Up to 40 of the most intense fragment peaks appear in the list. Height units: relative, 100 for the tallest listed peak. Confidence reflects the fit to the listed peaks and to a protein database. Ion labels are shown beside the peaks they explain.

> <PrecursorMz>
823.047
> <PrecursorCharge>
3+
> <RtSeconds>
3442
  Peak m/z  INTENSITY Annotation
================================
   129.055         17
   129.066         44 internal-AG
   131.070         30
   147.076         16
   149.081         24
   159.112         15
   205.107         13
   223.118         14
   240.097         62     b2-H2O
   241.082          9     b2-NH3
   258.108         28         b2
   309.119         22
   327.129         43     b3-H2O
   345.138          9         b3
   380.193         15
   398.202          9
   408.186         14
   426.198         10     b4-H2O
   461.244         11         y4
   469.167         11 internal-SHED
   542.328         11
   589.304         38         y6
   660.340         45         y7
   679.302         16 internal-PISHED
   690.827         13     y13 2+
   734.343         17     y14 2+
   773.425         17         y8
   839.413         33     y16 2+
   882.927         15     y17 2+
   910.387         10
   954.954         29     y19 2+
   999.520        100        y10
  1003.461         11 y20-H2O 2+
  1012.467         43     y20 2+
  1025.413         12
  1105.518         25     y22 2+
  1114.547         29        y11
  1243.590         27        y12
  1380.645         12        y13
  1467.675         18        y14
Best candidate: EQSVDGSSPISHEDPEIAGAAQSR 0.99
Molecular formula: C100H159N31O42
Share of listed intensity explained: 76%
Backbone bonds with an ion: 15 of 23
Order not shown by the fragments: E1-Q2, G6-S7, P9-I10, P15-E16, G19-A20, A21-R24

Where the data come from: The sample was taken from Marchantia polymorpha. Peptides were generated by digestion with trypsin. The instrument in this experiment was Orbitrap Exploris 480; ions were fragmented by HCD.